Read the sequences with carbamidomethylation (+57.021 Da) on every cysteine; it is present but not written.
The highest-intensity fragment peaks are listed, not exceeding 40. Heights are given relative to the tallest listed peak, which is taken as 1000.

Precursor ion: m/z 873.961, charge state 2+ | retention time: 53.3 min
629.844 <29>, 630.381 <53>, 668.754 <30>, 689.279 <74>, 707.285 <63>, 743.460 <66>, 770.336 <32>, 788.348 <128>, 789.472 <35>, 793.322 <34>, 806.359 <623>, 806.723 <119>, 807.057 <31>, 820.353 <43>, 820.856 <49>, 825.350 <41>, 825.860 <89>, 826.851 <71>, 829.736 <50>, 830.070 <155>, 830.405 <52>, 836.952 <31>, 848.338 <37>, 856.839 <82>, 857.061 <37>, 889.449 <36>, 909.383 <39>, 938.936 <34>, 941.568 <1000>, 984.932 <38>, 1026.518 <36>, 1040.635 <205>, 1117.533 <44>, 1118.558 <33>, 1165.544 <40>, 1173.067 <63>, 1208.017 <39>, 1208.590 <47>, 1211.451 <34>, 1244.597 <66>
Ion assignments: 630.381 (y(6)), 743.460 (y(7) +L), 941.568 (y(9) +PT), 1040.635 (y(10) +V), 707.285 (b(6)), 806.359 (b(7) +V), 1117.533 (b(10) +PTL), 689.279 (b(6)-H2O), 788.348 (b(7)-H2O)
Matches:
- DDFESLVPTLN(deam)GIVVK: 55%
Neutral mass: 1745.907 Da

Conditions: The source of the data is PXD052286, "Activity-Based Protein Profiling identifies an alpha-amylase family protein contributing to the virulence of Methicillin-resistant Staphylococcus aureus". The sample originates from Staphylococcus aureus. Conditions of this sample: strain: USA300 JE2; material: cells; medium: tryptic soy agar with 100 mM MgCl2; time: 24 h growth; extract: streptavidin enrichment of probe-labelled proteins. The proteins were cleaved with trypsin. Instrument = LTQ Orbitrap; fragmentation = CID.